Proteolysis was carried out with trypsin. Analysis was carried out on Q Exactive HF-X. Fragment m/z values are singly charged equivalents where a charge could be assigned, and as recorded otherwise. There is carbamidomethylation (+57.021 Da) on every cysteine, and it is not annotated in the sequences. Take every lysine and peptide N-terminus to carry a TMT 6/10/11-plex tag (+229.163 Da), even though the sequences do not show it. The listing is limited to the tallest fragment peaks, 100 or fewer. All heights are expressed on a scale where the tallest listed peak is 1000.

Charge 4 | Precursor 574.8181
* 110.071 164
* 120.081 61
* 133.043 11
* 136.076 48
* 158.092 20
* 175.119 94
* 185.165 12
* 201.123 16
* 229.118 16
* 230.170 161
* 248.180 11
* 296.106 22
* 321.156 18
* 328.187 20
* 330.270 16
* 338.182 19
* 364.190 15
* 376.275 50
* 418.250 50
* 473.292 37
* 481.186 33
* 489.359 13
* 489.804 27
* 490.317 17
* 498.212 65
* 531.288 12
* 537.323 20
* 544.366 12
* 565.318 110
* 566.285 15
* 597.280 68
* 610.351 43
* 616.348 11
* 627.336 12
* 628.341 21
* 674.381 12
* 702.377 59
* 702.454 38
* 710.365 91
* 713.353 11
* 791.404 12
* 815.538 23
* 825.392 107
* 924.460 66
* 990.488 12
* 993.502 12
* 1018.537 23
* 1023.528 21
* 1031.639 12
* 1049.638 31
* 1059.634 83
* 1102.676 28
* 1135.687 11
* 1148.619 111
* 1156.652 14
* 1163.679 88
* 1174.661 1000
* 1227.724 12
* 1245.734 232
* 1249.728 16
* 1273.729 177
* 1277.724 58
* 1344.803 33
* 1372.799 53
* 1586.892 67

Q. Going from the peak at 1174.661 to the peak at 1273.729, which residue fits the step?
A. The peaks are 99.068 apart, matching valine (V) with residue mass 99.068.

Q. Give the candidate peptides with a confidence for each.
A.
1. STFHKDVVVDLVCYR (near certain)

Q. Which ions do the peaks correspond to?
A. 175.119 (y1), 338.182 (y2), 498.212 (y3), 597.280 (y4), 710.365 (y5), 825.392 (y6), 924.460 (y7), 1023.528 (y8), 418.250 (b2), 565.318 (b3), 702.377 (b4), 1059.634 (b5), 1174.661 (b6), 1273.729 (b7), 1372.799 (b8), 1586.892 (b10), 158.092 (y1-NH3), 321.156 (y2-NH3), 481.186 (y3-NH3), 1156.652 (b6-H2O), 537.323 (a3), 674.381 (a4), 1031.639 (a5), 1245.734 (a7), 1344.803 (a8), 201.123 (int. DL-CO), 229.118 (int. DL), 328.187 (int. VDL), 473.292 (int. KD), 610.351 (int. HKD), 110.071 (Imm-H), 120.081 (Imm-F), 133.043 (Imm-C(cam)), 136.076 (Imm-Y), 230.170 (tag ion)

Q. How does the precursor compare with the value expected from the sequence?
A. The computed m/z is 574.8186; the error is therefore -0.8 ppm.

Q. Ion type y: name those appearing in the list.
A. y1, y2, y3, y4, y5, y6, y7 and y8.